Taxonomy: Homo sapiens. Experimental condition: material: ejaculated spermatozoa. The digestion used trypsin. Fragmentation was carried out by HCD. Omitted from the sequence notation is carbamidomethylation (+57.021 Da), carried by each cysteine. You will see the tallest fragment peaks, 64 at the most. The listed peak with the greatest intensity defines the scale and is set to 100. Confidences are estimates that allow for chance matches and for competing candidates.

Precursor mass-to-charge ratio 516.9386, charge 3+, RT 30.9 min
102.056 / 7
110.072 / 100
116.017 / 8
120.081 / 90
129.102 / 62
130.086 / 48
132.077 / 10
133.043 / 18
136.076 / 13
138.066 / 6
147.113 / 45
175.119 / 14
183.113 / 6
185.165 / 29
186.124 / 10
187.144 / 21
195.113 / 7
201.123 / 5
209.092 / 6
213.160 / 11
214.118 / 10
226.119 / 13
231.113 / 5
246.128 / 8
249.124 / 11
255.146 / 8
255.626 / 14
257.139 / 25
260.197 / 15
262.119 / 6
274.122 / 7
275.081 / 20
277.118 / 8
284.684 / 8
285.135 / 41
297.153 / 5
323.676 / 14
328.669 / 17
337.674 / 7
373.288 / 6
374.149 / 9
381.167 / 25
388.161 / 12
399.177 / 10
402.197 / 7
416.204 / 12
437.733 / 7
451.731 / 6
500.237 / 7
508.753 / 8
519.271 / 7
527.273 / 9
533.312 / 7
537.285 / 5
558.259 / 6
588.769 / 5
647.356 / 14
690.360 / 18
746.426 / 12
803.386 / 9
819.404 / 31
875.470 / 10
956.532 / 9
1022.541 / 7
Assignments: 102.056: immonium E; 110.072: immonium H; 120.081: immonium F; 129.102: y1-H2O; 130.086: y1-NH3; 133.043: immonium C(cam); 147.113: y1; 186.124: int(VN-CO); 187.144: y3(2+); 214.118: int(VN); 246.128: int(CL-CO); 249.124: int(FE-CO); 255.626: b4-NH3(2+); 257.139: a2; 260.197: y2; 262.119: int(FN); 274.122: int(CL); 275.081: int(NC); 277.118: int(FE); 285.135: b2; 328.669: b5-H2O(2+); 337.674: b5(2+); 374.149: int(VNC); 381.167: b3-H2O; 399.177: b3; 402.197: b6(2+); 451.731: b7(2+); 500.237: b8-NH3(2+); 508.753: b8(2+); 527.273: b4; 533.312: y4; 537.285: int(FNKF); 588.769: b9(2+); 647.356: y5; 746.426: y6; 803.386: b6; 875.470: y7; 1022.541: y8
Peptide: HFNKFEVNCLIK, 99%
Modifications: only the fixed ones
Molecular formula: C71H109N19O18S
Explained intensity: 73%
Backbone bonds with an ion: 10 of 11
Protein's organism: Homo sapiens
Observed mass: 1547.794 Da